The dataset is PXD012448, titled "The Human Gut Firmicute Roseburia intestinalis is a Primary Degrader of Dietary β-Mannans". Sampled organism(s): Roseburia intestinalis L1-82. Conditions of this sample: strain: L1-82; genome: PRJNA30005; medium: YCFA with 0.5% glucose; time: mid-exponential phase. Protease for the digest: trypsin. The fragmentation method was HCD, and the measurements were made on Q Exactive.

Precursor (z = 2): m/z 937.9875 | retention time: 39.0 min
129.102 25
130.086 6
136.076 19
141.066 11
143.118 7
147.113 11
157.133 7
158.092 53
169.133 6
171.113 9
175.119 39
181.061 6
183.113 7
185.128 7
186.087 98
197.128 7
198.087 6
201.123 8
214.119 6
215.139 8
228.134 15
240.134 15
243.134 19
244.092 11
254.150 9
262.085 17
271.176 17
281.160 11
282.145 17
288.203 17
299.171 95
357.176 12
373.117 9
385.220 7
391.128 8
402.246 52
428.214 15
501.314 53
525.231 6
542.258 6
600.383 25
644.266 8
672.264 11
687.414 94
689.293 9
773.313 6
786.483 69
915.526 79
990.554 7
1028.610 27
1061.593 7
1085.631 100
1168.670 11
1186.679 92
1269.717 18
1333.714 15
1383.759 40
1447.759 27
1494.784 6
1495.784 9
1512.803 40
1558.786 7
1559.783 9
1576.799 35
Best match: NAIENM[Oxidation]TGLEVSVVNIR
Certainty: 99%
Competing matches: none
Theoretical neutral mass: 1873.9568 Da
Bonds covered: 15 of 16
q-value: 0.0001
Source protein: Alkaline shock protein 23 (RIL182_01729, C7GCC7)
Residues: 99-115
Protein's organism: Roseburia intestinalis
Measured neutral mass: 1873.960 Da
Residues whose order the peaks leave open: N1-A2
Peaks accounted for:
m/z 143.118: internal-GL-CO
m/z 157.133: internal-AI-CO
m/z 158.092: a2
m/z 171.113: internal-GL
m/z 175.119: y1
m/z 185.128: internal-AI
m/z 186.087: b2
m/z 214.119: internal-VN
m/z 215.139: internal-IE-CO
m/z 228.134: internal-NI
m/z 243.134: internal-IE
m/z 244.092: internal-EN
m/z 262.085: internal-NM[Oxidation]
m/z 271.176: a3
m/z 281.160: b3-H2O
m/z 282.145: b3-NH3
m/z 288.203: y2
m/z 299.171: b3
m/z 357.176: internal-IEN
m/z 373.117: internal-ENM[Oxidation]-H2O
m/z 385.220: y3-NH3
m/z 391.128: internal-ENM[Oxidation]
m/z 402.246: y3
m/z 428.214: b4
m/z 501.314: y4
m/z 525.231: b5-NH3
m/z 542.258: b5
m/z 600.383: y5
m/z 672.264: b6-NH3
m/z 687.414: y6
m/z 689.293: b6
m/z 773.313: b7-NH3
m/z 786.483: y7
m/z 915.526: y8
m/z 1028.610: y9
m/z 1085.631: y10
m/z 1168.670: y11-H2O
m/z 1186.679: y11
m/z 1269.717: y12-CH4SO
m/z 1333.714: y12
m/z 1383.759: y13-CH4SO
m/z 1447.759: y13
m/z 1512.803: y14-CH4SO
m/z 1558.786: y14-H2O
m/z 1559.783: y14-NH3
m/z 1576.799: y14